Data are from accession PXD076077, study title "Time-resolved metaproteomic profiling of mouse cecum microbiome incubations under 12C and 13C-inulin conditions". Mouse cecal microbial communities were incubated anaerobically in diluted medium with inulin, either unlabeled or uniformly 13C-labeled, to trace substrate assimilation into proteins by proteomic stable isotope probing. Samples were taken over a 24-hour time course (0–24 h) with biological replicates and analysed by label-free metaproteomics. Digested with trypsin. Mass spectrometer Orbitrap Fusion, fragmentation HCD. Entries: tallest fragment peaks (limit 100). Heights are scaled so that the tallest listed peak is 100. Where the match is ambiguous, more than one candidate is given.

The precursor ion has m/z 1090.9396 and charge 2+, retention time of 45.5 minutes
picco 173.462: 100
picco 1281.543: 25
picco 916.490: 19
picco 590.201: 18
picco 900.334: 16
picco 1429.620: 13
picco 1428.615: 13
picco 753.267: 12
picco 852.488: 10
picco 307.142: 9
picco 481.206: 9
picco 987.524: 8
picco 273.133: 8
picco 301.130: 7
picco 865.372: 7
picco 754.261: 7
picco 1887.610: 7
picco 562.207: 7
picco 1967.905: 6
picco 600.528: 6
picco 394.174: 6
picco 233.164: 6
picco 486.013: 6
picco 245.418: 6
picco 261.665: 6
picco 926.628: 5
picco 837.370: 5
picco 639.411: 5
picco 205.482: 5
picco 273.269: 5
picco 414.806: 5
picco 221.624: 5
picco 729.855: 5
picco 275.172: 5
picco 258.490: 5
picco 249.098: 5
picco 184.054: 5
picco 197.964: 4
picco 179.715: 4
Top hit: YC[+57.0215]EHYFPDMTENLSSC[+57.0215]K (prob. 0.90)
Modifications: carbamidomethylation on C2 and carbamidomethylation on C16; Elemental formula: C93H133N23O32S3; Calculated mass: 2179.8649 Da; Precursor mass error: -0.1 ppm; Intensity explained: 33%; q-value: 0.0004; Observed mass: 2179.865 Da
Annotation:
  307.14 y2
  394.17 y3
  481.21 y4
  562.21 a4
  590.20 b4
  753.27 b5
  837.37 y7
  900.33 b6
  1281.54 y11
  1428.62 y12
  1429.62 y12 isotope